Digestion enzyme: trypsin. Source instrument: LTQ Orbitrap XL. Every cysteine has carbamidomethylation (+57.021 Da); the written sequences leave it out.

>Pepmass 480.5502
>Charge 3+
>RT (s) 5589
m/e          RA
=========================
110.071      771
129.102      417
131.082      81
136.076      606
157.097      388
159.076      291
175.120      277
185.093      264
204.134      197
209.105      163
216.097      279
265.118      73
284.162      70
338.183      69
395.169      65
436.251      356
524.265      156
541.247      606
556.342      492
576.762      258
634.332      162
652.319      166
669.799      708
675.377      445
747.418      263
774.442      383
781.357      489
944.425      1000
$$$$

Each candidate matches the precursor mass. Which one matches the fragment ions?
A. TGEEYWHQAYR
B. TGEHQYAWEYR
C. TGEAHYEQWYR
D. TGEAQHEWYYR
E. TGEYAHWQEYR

Candidate C.

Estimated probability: 99%
Fragment ions:
175.120,y1 +R
338.183,y2 +Y
524.265,y3 +W
652.319,y4 +Q
781.357,y5 +E
944.425,y6 +Y
541.247,y7++ +H
576.762,y8++ +A
669.799,y10++ +GE
159.076,b2 +TG
131.082,a2
209.105,int AH
395.169,int GEAH
110.071,H immonium
136.076,Y immonium